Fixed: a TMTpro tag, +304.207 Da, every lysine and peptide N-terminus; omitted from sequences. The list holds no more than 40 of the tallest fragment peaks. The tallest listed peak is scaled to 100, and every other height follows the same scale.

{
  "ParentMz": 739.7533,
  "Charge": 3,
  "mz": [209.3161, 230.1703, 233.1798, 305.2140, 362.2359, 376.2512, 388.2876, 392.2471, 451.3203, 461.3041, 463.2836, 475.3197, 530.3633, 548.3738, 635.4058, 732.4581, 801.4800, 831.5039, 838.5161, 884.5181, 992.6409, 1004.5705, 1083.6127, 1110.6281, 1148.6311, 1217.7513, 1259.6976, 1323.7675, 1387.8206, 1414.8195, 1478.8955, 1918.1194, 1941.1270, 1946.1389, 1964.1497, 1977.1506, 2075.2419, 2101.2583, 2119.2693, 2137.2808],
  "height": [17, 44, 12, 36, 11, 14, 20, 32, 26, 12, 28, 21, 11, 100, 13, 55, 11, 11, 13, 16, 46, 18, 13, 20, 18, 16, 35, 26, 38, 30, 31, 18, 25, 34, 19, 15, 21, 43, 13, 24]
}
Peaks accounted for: 305.2140 = intact tag; 392.2471 = b1; 451.3203 = y1; 463.2836 = b2; 530.3633 = y2-H2O; 548.3738 = y2; 635.4058 = y3; 732.4581 = y4; 801.4800 = y5-H3PO4; 992.6409 = b4; 1217.7513 = b6; 1387.8206 = b8-H3PO4
Possible identities:
- SAPKPQTS(+79.97)PSPK | 90%
- SAPKPQT(+79.97)SPSPK | 5%
Modifications: phosphorylation on S8
Formula: C77[13C]21H165N18[15N]6O30P
Calculated monoisotopic mass: 2216.2388 Da
Bonds covered: 8 of 11
From protein: Adenylyl cyclase-associated protein 1 (CAP1, Q01518)
Precursor neutral mass: 2216.238 Da
Cleavage: one end was not made by the enzyme

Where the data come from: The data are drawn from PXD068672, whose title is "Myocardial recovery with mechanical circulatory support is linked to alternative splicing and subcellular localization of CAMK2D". This one is from Homo sapiens. The sample: material: left ventricular myocardium. Digestion was done with trypsin. Which instrument? Q Exactive HF-X. Multiply charged fragments may be listed at their singly charged m/z, since the data were charge-deconvoluted.